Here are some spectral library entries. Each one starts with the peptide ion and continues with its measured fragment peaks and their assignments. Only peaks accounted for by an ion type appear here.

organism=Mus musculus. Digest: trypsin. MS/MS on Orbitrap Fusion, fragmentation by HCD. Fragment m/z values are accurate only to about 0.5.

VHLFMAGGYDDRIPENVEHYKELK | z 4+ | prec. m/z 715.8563
BEGIN PEAKS
129.04 [28] [y1-H2O]
147.12 [26] [y1]
237.14 [100] [b2]
350.14 [55] [b3 or b6^2]
389.20 [12] [y3]
409.29 [15] [y6^2]
680.25 [22] [y5]
745.24 [26] [y19^3]
837.94 [52] [y21^3]
908.53 [17] [b16^2]
946.43 [22] [y7]
976.64 [16] [b9]
1044.13 [23] [y17-H2O^2]
1053.44 [19] [y17^2]
1081.60 [55] [y18^2]
1117.18 [71] [y19^2]
1182.77 [56] [y20^2]
1256.49 [15] [y21^2]
END PEAKS
Chance of being right: 99%

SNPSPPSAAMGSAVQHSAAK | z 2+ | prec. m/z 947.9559
BEGIN PEAKS
146.98 [3] [y1]
202.01 [2] [b2]
299.11 [6] [b3]
368.20 [4] [b4-H2O]
755.51 [100] [y16^2]
811.22 [8] [y8]
847.41 [8] [y18^2]
1157.70 [5] [y12]
1315.80 [3] [y14]
1502.79 [2] [b16-NH3]
1509.76 [11] [y16]
1510.68 [7] [y16+i]
END PEAKS
Chance of being right: 99%

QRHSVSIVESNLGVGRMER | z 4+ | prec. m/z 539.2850
BEGIN PEAKS
157.00 [17] [y1-H2O]
175.12 [16] [y1]
255.19 [16] [b4^2]
304.64 [16] [b5^2]
348.19 [39] [b6^2]
402.94 [16] [y7^2]
422.33 [38] [b3]
492.27 [14] [b4-NH3]
507.43 [14] [y9-H2O^2]
509.13 [15] [b4]
559.98 [64] [y10^2]
624.47 [95] [y11^2]
674.02 [100] [y12^2]
677.21 [19] [b6-H2O]
730.86 [17] [y13^2]
774.12 [71] [y14^2]
END PEAKS
Chance of being right: 99%

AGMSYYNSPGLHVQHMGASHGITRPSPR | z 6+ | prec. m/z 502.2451
BEGIN PEAKS
129.04 [24] [b2]
135.97 [100] [imm. Y]
442.58 [22] [y8^2]
456.29 [29] [y4]
492.28 [14] [b5-H2O]
618.40 [81] [y12^2]
623.66 [50] [y17^3]
683.88 [51] [y13^2]
712.57 [30] [y20^3]
741.43 [15] [y21^3]
752.65 [20] [y14^2]
816.48 [15] [y15^2]
865.99 [33] [y16^2]
934.61 [14] [y17^2]
1003.69 [3] [y9-NH3]
1019.52 [3] [y19^2]
1020.68 [4] [y9]
1068.10 [3] [y20^2]
END PEAKS
Chance of being right: 99%

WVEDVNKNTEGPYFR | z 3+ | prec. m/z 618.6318
BEGIN PEAKS
136.00 [49] [imm. Y]
159.02 [100] [imm. W]
258.20 [100] [a2]
286.11 [32] [b2]
322.13 [16] [y2]
485.30 [21] [y3]
493.36 [15] [b8^2]
582.20 [30] [y4]
613.51 [25] [y10^2]
639.34 [75] [y5]
768.46 [39] [y6]
784.83 [55] [y13^2]
834.66 [60] [y14^2]
869.48 [36] [y7]
966.45 [17] [y8-NH3]
983.51 [47] [y8]
984.41 [25] [y8+i]
1111.68 [10] [y9]
1112.51 [7] [y9+i]
1225.69 [7] [y10]
END PEAKS
Chance of being right: 99%